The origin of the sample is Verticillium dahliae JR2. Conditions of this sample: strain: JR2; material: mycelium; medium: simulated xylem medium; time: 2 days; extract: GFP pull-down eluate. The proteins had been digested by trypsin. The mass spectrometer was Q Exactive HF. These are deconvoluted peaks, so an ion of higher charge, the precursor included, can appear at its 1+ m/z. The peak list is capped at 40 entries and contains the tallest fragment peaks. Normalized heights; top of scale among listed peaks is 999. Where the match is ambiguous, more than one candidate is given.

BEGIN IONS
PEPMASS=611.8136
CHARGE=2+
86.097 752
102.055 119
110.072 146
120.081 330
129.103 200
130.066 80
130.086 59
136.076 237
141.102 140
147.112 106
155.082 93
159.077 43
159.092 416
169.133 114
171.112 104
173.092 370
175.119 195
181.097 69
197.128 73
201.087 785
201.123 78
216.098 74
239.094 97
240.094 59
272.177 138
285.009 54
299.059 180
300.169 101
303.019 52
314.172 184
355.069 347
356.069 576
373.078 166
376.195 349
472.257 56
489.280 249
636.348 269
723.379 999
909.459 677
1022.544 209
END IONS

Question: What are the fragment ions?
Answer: y1 = 175.12, y4 = 376.20, y5 = 489.28, y6 = 636.35, y7 = 723.38, y8 = 909.46, y9 = 1022.54, b2 = 201.09, b3 = 314.17, y5-NH3 = 472.26, a2 = 173.09, LG internal = 171.11, LW-CO internal = 272.18, LW internal = 300.17, imm L/I = 86.10, imm E = 102.06, imm F = 120.08, imm W = 159.09

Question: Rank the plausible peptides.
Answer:
1) AELWSFLGSGR	99%